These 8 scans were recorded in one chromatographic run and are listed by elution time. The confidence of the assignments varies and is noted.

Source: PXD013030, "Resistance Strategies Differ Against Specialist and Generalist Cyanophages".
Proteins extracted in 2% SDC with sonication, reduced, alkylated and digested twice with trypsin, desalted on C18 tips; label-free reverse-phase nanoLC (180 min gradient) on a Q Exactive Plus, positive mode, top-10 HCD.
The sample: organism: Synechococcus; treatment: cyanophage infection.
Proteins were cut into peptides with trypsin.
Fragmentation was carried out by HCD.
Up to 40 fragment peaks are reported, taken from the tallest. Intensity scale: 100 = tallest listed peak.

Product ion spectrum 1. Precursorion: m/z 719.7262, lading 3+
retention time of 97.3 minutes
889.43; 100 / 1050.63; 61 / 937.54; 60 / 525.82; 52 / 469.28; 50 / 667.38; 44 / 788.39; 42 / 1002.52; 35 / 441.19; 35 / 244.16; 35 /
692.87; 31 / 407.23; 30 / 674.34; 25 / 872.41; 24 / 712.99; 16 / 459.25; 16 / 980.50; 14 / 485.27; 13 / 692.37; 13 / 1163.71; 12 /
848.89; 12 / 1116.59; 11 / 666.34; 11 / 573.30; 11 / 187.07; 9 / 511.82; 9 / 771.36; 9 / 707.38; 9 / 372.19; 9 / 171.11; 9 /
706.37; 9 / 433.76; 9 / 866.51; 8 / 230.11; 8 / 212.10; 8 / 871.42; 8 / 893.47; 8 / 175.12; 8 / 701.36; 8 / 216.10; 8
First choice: no peptide assigned
Observed mass: 2156.157 Da

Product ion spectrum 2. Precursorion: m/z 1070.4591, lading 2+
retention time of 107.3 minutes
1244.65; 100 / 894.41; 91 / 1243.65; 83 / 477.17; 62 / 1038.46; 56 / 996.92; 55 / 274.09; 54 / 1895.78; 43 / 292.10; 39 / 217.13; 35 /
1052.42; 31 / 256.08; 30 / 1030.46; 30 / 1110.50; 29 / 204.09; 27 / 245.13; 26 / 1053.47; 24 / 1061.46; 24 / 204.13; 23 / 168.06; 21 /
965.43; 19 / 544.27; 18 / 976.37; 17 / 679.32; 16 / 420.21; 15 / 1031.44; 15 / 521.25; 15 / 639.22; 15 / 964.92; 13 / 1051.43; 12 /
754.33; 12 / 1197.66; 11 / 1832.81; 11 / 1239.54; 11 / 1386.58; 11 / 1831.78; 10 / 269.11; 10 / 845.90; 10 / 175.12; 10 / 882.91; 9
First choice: none found
Observed mass: 2138.904 Da

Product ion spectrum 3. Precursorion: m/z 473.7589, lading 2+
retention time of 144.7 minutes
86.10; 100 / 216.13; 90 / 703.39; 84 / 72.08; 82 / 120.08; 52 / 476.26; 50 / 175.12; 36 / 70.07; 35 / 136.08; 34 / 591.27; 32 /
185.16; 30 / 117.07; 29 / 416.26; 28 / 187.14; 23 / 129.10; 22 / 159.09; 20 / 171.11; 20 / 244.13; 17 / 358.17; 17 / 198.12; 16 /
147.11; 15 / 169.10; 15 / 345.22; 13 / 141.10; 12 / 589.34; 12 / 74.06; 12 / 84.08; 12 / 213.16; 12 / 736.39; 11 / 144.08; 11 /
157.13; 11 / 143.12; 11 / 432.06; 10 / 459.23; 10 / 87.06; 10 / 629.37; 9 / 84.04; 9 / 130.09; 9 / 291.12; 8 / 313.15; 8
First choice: [Carbamidomethyl]-SVNLPGFR
Assignment confidence: possible, 60%
Not ruled out: none found
Observed mass: 945.503 Da
Fragment annotation:
70.07 → P immonium
72.08 → V immonium
86.10 → L/I immonium
87.06 → N immonium
117.07 → a1
120.08 → F immonium
175.12 → y1
216.13 → a2
244.13 → b2
358.17 → b3
459.23 → y4-NH3
476.26 → y4
589.34 → y5
703.39 → y6

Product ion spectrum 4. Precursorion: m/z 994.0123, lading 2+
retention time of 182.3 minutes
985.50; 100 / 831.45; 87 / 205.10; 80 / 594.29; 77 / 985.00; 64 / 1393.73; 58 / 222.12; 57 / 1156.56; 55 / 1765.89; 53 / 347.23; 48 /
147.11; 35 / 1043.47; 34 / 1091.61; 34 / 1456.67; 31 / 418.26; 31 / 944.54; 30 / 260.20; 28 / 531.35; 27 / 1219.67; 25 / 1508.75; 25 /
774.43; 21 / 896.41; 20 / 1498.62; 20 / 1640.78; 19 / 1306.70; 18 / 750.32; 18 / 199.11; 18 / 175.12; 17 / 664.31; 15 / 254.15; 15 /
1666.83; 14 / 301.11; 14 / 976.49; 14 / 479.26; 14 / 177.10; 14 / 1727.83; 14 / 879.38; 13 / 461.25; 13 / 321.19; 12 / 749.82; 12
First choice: unidentified
Observed mass: 1986.010 Da

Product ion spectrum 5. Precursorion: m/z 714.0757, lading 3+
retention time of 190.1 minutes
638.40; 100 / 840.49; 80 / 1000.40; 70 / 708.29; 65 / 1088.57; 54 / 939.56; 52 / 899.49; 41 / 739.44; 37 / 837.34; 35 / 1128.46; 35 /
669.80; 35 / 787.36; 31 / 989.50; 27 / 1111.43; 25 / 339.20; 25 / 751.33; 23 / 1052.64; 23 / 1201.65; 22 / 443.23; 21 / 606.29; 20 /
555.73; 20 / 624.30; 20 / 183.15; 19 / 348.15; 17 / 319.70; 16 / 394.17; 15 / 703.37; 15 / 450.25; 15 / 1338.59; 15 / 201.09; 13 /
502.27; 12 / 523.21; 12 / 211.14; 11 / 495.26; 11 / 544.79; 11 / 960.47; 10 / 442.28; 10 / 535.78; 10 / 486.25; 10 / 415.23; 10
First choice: KPGSGFSLGSGLIVTTPVGPLR
Assignment confidence: probable, 90%
Not ruled out: none found
PTMs: none
Molecular formula: C97H162N26O28
Backbone bonds with an ion: 6 of 21
Observed mass: 2139.205 Da
Specificity: one end was not made by the enzyme
Fragment annotation:
319.70 → y6²⁺
442.28 → y4
535.78 → b12-H2O²⁺
544.79 → b12²⁺
638.40 → y6
739.44 → y7
840.49 → y8
939.56 → y9
1052.64 → y10
1088.57 → b12
1201.65 → b13

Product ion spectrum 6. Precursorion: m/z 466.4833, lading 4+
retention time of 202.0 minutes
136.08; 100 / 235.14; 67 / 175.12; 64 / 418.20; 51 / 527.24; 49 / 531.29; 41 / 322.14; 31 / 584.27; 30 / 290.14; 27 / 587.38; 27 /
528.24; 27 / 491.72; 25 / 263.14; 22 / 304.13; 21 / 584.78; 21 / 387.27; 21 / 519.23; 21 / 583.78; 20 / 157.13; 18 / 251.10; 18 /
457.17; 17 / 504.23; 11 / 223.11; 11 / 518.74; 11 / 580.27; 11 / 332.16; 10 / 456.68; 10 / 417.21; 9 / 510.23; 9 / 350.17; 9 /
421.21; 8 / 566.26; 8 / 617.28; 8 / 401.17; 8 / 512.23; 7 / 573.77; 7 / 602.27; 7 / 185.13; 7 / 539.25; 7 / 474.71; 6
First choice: YVSYALLAGDASVLQDR and a sodium ion in place of a proton (+21.982 Da), position not fixed by the fragments
Assignment confidence: probable, 90%
Not ruled out: none found
Observed mass: 1861.904 Da
Fragment annotation:
136.08 → Y immonium
157.13 → internal AL-CO
175.12 → y1
185.13 → internal AL
223.11 → internal SY-CO
235.14 → a2
251.10 → internal SY
263.14 → b2
290.14 → y2
304.13 → internal SYA-H2O
322.14 → internal SYA
332.16 → b3-H2O
350.17 → b3
401.17 → y3-NH3
418.20 → y3
491.72 → y9²⁺
518.74 → y10-NH3²⁺
527.24 → y10²⁺
531.29 → y4
566.26 → b5-H2O
583.78 → y11²⁺
584.27 → b5

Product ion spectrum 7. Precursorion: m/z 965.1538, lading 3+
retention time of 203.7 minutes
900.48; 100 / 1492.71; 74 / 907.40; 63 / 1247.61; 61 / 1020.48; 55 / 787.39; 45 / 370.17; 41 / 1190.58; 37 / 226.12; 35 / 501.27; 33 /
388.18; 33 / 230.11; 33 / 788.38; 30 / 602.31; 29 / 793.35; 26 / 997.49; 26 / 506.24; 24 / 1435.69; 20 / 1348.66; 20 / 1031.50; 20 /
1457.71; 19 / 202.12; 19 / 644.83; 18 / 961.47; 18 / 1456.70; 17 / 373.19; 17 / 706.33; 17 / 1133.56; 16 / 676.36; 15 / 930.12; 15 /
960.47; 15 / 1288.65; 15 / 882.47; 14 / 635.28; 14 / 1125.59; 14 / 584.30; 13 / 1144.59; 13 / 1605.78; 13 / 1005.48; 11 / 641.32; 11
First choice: M[Oxidation]TEVLKGSLPQSIGSTGGLLNSAETEEK with an M+1 precursor
Assignment confidence: likely, 65%
Not ruled out: M[Oxidation]TEVLKGSLPQ[Deamidated]SIGSTGGLLNSAETEEK [unlikely, 20%]; MTEVLKGSLP[Oxidation]QSIGSTGGLLNSAETEEK with an M+1 precursor [unlikely, 5%]
Observed mass: 2892.440 Da (M+1 peak)
Fragment annotation (best match):
226.12 → internal PQ
388.18 → y7-H2O²⁺
506.24 → y4
635.28 → y5
706.33 → y6
793.35 → y7
907.40 → y8
1020.48 → y9
1133.56 → y10
1190.58 → y11
1247.61 → y12
1348.66 → y13
1435.69 → y14
1492.71 → y15
1605.78 → y16

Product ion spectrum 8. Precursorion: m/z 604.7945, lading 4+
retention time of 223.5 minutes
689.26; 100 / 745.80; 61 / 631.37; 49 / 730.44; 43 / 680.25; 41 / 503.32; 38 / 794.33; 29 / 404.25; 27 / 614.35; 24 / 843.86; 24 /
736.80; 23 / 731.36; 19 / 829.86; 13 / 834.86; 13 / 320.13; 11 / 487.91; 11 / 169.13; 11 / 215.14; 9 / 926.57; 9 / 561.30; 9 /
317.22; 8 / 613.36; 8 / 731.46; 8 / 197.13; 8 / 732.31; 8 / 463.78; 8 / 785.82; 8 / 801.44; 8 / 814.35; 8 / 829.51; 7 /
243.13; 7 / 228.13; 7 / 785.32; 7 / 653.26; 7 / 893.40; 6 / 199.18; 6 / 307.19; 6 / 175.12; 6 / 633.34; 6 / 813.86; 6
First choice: ELLSSYDFPGDDIPVVQVSGLK with a calcium ion in place of two protons (+37.947 Da); the site is not settled
Assignment confidence: possible, 40%
Not ruled out: none found
Observed mass: 2415.149 Da
Fragment annotation:
215.14 → a2
243.13 → b2
307.19 → y6-H2O²⁺
317.22 → y3
404.25 → y4
463.78 → y9²⁺
503.32 → y5
613.36 → y6-H2O
614.35 → y6-NH3
631.37 → y6
730.44 → y7
731.36 → y14²⁺
829.51 → y8
926.57 → y9